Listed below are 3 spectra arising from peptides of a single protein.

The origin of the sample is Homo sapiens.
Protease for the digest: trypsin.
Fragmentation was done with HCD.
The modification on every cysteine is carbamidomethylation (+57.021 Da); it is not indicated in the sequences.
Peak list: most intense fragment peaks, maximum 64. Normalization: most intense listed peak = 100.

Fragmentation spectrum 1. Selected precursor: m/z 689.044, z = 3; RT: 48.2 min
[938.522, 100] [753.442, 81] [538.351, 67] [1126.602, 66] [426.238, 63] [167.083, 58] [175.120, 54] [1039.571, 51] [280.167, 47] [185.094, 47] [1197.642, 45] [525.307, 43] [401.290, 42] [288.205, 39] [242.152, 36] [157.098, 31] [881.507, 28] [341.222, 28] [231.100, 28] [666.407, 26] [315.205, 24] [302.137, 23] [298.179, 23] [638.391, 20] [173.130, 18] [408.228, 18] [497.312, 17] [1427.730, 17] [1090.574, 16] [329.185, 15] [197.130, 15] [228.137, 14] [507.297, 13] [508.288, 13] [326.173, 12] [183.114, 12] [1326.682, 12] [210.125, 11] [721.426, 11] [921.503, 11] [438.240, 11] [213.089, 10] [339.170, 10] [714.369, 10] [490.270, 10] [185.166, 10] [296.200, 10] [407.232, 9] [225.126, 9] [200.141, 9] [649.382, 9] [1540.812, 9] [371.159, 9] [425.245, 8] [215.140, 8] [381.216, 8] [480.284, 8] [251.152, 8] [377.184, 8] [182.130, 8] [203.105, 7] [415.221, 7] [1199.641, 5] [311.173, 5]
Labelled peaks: {"y1 +R": 175.120, "y2 +I": 288.205, "y3 +L": 401.290, "y4 +H": 538.351, "y5 +Q": 666.407, "y6 +S": 753.442, "y7 +Q": 881.507, "y8 +G": 938.522, "y9 +T": 1039.571, "y10 +S": 1126.602, "y11 +A": 1197.642, "y12 +E": 1326.682, "y13 +T": 1427.730, "y13²⁺": 714.369, "y14 +I": 1540.812, "b2 +PS": 185.094, "b3 +L": 298.179, "b4 +Q": 426.238, "b5 +V": 525.307, "b6 +I": 638.391, "y5-NH3": 649.382, "b2-H2O": 167.083, "b3-H2O": 280.167, "b4-H2O": 408.228, "b5-H2O": 507.297, "b7-H2O": 721.426, "b9-H2O": 921.503, "a2": 157.098, "a5": 497.312, "int. IT-H2O": 197.130, "int. QV-CO": 200.141, "int. TE-CO": 203.105, "int. TE-H2O": 213.089, "int. IT": 215.140, "int. QV": 228.137, "int. TE": 231.100, "int. LQ": 242.152, "int. HL": 251.152, "int. TEA": 302.137, "int. SLQ-H2O": 311.173, "int. SLQ": 329.185, "int. LQV": 341.222, "int. ITEA": 415.221}
Matches: {"PSLQVITEASTGQSQHLIR": 0.99}

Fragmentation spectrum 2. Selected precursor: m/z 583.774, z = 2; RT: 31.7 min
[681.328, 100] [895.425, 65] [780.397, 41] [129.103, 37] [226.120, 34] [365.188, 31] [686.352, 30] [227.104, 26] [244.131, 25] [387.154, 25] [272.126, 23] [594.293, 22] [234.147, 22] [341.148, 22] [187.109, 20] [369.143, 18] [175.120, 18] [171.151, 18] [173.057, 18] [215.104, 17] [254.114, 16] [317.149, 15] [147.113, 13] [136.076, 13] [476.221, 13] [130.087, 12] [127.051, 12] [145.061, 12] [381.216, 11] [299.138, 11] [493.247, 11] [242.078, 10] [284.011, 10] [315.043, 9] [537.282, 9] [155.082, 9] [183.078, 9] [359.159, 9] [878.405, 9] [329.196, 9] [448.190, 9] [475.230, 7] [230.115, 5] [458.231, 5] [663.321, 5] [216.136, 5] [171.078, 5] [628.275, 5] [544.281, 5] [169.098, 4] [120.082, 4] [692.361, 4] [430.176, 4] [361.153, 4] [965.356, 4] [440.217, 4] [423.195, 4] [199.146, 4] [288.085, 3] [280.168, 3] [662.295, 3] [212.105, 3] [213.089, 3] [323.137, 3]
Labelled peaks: {"y1 +K": 147.113, "y2 +S": 234.147, "y3 +M": 365.188, "y4 +Q": 493.247, "y5 +T": 594.293, "y6 +S": 681.328, "y7 +V": 780.397, "y8 +D": 895.425, "b2 +N(deam)G": 173.057, "b3 +V": 272.126, "b4 +D": 387.154, "y1-H2O": 129.103, "y1-NH3": 130.087, "y2-H2O": 216.136, "y4-NH3": 476.221, "y6-H2O": 663.321, "y8-NH3": 878.405, "b3-H2O": 254.114, "b4-H2O": 369.143, "a2": 145.061, "a3": 244.131, "a4": 359.159, "int. VS-H2O": 169.098, "int. VS": 187.109, "int. TQ-H2O": 212.105, "int. VD": 215.104, "int. TQ": 230.115, "int. STQ-H2O": 299.138, "int. STQ": 317.149, "int. TQM": 361.153, "int. STQM": 448.190}
Matches: {"N(deam)GVDVSTQMSK": 0.99}

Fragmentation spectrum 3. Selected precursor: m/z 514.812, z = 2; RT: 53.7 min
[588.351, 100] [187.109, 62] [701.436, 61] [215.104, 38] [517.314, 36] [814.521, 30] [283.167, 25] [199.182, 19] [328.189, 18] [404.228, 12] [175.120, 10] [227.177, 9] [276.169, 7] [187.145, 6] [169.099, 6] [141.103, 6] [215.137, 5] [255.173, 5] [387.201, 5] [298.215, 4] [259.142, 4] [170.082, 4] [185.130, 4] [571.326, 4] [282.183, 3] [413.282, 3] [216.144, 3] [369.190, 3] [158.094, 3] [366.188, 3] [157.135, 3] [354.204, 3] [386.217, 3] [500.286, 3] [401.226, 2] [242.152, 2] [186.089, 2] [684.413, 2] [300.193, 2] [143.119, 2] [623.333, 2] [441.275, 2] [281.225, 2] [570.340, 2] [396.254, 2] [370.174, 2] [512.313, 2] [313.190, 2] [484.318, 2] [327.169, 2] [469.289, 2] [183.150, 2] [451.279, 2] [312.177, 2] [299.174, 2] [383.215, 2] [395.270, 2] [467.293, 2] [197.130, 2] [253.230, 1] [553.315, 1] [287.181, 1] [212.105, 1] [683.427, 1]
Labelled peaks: {"y1 +R": 175.120, "y2 +T": 276.169, "y3 +Q": 404.228, "y4 +L": 517.314, "y5 +A": 588.351, "y6 +L": 701.436, "y7 +L": 814.521, "b2 +N(deam)V": 215.104, "b3 +L": 328.189, "b4 +L": 441.275, "b5 +A": 512.313, "y1-NH3": 158.094, "y2-NH3": 259.142, "y3-H2O": 386.217, "y3-NH3": 387.201, "y4-NH3": 500.286, "y5-H2O": 570.340, "y5-NH3": 571.326, "y6-H2O": 683.427, "y6-NH3": 684.413, "a2": 187.109, "a3": 300.193, "a4": 413.282, "a5": 484.318, "int. LA-CO": 157.135, "int. LA": 185.130, "int. LL-CO": 199.182, "int. LL": 227.177, "int. LQ": 242.152, "int. LLA": 298.215, "int. ALQ": 313.190}
Matches: {"N(deam)VLLALQTR": 0.99}

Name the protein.
Follistatin-related protein 4 (FSTL4, Q6MZW2).

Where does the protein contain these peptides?
NVLLALQTR (150-158), NGVDVSTQMSK (377-387), PSLQVITEASTGQSQHLIR (569-587).

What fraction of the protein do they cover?
In residues: 39 of 842, or 5%.